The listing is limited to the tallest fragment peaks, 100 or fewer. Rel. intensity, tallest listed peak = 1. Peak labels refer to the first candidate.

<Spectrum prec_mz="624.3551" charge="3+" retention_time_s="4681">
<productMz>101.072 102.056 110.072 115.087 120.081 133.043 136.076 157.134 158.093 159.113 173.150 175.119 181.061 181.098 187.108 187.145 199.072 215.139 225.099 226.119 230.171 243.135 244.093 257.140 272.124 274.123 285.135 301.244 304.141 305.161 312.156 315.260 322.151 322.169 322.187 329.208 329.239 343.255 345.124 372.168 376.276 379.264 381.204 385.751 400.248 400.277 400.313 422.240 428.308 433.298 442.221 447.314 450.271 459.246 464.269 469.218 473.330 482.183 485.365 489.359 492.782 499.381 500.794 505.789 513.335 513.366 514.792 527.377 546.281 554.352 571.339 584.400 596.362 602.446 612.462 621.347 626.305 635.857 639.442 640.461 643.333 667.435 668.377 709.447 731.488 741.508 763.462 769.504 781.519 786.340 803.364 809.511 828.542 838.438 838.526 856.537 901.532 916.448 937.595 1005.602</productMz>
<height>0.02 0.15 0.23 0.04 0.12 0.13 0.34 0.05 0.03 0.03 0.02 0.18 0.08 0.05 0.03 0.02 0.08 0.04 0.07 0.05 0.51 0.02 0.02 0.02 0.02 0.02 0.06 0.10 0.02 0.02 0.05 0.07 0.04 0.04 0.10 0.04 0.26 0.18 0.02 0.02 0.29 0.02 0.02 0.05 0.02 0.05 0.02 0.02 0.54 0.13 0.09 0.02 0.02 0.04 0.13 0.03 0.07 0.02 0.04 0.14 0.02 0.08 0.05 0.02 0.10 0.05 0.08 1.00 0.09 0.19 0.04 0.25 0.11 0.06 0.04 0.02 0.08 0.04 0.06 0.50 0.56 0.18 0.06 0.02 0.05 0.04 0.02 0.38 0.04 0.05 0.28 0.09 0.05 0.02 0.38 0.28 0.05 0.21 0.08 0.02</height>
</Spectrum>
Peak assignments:
| m/z | ion |
|---|---|
| 175.119 | y1 +R |
| 322.187 | y2 +F |
| 459.246 | y3 +H |
| 546.281 | y4 +S |
| 643.333 | y5 +P |
| 322.169 | y5^2+ |
| 803.364 | y6 +C[+57.0215] |
| 916.448 | y7 +L |
| 329.239 | b1 +[+229.1629]-V |
| 428.308 | b2 +V |
| 527.377 | b3 +V |
| 640.461 | b4 +I |
| 769.504 | b5 +E |
| 856.537 | b6 +S |
| 158.093 | y1-NH3 |
| 305.161 | y2-NH3 |
| 442.221 | y3-NH3 |
| 626.305 | y5-NH3 |
| 786.340 | y6-NH3 |
| 838.526 | b6-H2O |
| 937.595 | b7-H2O |
| 301.244 | a1 |
| 400.313 | a2 |
| 499.381 | a3 |
| 612.462 | a4 |
| 741.508 | a5 |
| 828.542 | a6 |
| 159.113 | internal SV-CO |
| 187.108 | internal SV |
| 215.139 | internal IE-CO |
| 225.099 | internal SH |
| 243.135 | internal IE |
| 257.140 | internal HF-CO |
| 274.123 | internal LC[+57.0215] |
| 285.135 | internal HF |
| 304.141 | internal PSH-H2O |
| 322.151 | internal PSH |
| 345.124 | internal C[+57.0215]PS |
| 372.168 | internal SHF |
| 469.218 | internal PSHF |
| 482.183 | internal C[+57.0215]PSH |
| 102.056 | immonium E |
| 110.072 | immonium H |
| 120.081 | immonium F |
| 133.043 | immonium C(cam) |
| 230.171 | tag ion |
Putative peptide: [+229.1629]-VVVIESVLC[+57.0215]PSHFR [0.99]
Modifications: a TMT 6/10/11-plex tag on the N-terminus and carbamidomethylation on C9; Monoisotopic mass: 1870.0338 Da; Explained intensity: 65%; Bond coverage: 13 of 13; From protein: Actin-related protein 10 (Actr10, Q9QZB7); Residues: 89-102; Species: Mus musculus; Order not shown by the fragments: none

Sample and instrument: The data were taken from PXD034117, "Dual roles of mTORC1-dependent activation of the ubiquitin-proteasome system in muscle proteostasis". Organism of origin: Mus musculus. Recorded for this sample: material: skeletal muscle. The digest was prepared with trypsin. Tandem mass spectra were obtained on Q Exactive HF.